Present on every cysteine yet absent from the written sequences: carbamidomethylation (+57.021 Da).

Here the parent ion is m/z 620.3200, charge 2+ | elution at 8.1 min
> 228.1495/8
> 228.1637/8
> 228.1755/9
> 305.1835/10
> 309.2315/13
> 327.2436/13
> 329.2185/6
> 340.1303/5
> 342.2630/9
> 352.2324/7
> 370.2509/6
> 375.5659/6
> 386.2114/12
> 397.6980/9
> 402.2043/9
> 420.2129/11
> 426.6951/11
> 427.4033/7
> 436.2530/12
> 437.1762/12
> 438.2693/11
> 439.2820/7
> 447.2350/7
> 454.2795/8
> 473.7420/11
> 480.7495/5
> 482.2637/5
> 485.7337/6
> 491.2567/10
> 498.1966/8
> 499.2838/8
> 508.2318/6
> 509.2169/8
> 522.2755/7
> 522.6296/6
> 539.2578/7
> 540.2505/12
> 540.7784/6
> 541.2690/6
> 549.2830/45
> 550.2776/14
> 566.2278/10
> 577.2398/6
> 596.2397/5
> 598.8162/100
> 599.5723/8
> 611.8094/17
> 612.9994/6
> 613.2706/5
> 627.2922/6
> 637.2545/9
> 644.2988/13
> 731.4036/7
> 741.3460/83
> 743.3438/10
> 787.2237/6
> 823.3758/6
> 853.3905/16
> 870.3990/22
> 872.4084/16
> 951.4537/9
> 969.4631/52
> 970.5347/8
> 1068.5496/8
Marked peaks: b4-H2O at 352.23, b4 at 370.25, y6-H2O^2+ at 426.70, b5-NH3 at 482.26, y3 at 491.26, b5 at 499.28, y8-NH3^2+ at 540.78, y8^2+ at 549.28, prec-NH3^2+ at 611.81, y5 at 741.35, y6 at 870.40, y7-H2O at 951.45, y7 at 969.46
Putative peptide: AAKVESYRCR [98%]
PTMs: only the fixed ones
Formula: C51H86N18O16S
Theoretical neutral mass: 1238.6190 Da
Intensity explained: 34%
Bond coverage: 5 of 9
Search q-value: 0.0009

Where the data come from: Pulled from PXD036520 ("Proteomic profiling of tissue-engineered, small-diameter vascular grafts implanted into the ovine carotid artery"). The biological material was derived from Ovis aries. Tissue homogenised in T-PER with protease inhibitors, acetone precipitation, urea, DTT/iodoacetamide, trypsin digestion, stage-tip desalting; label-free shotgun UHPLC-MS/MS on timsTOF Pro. Digest: trypsin. Mass spectrometer used: timsTOF Pro.